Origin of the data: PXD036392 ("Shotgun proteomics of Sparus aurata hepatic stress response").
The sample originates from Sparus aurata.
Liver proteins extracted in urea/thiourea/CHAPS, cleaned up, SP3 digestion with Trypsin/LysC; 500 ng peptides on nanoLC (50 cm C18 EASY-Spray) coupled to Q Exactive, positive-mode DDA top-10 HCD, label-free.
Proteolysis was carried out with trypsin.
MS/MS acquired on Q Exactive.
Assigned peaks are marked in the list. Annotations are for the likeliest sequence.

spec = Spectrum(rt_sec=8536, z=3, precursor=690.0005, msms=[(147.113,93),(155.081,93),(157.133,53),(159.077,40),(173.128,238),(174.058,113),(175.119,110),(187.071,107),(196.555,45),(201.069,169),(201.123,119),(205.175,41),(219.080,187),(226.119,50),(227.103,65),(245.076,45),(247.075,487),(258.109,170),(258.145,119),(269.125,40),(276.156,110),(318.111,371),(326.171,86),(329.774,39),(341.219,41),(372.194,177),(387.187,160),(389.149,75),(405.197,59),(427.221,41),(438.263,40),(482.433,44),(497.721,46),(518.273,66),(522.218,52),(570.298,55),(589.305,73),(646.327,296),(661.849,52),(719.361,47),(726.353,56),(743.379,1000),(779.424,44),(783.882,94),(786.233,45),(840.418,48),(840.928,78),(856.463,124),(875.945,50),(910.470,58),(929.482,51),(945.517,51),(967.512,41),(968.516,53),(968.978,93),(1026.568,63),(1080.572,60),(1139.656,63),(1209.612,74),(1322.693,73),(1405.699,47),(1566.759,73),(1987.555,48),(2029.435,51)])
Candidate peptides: unknown
Observed mass: 2066.980 Da